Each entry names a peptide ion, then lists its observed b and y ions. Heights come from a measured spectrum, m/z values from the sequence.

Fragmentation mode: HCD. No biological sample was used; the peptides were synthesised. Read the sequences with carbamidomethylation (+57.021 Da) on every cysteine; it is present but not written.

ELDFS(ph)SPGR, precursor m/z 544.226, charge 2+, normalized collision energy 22
```text
• 175.119: 70 (y1)
• 243.134: 250 (b2)
• 329.193: 490 (y3)
• 358.161: 100 (b3)
• 365.650: 230 (y6++)
• 423.163: 220 (y7++)
• 479.705: 80 (y8++)
• 505.229: 50 (b4)
• 583.224: 1000 (y5)
• 730.292: 360 (y6)
• 845.319: 810 (y7)
```

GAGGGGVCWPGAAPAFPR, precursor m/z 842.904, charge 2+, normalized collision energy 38
```text
• 175.119: 50 (y1)
• 272.172: 130 (y2)
• 300.130: 30 (b5)
• 357.152: 40 (b6)
• 419.240: 20 (y3)
• 456.220: 20 (b7)
• 587.330: 210 (y5)
• 658.367: 80 (y6)
• 729.404: 30 (y7)
• 786.426: 90 (y8)
• 883.478: 1000 (y9)
• 1069.558: 180 (y10)
• 1229.588: 200 (y11)
• 1328.657: 20 (y12)
```

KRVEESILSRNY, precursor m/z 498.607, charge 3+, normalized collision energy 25
```text
• 182.081: 90 (y1)
• 257.161: 20 (b4++)
• 270.132: 10 (y4++)
• 296.124: 20 (y2)
• 321.682: 70 (b5++)
• 326.674: 230 (y5++)
• 365.198: 180 (b6++)
• 383.216: 40 (y6++)
• 421.740: 470 (b7++)
• 426.732: 10 (y7++)
• 452.225: 60 (y3)
• 478.282: 210 (b8++)
• 513.314: 30 (b4)
• 521.798: 20 (b9++)
• 539.257: 790 (y4)
• 599.849: 30 (b10++)
• 642.357: 70 (b5)
• 652.341: 1000 (y5)
• 656.870: 100 (b11++)
• 683.360: 20 (y11++)
• 729.389: 210 (b6)
• 765.425: 70 (y6)
• 842.473: 220 (b7)
• 852.457: 40 (y7)
```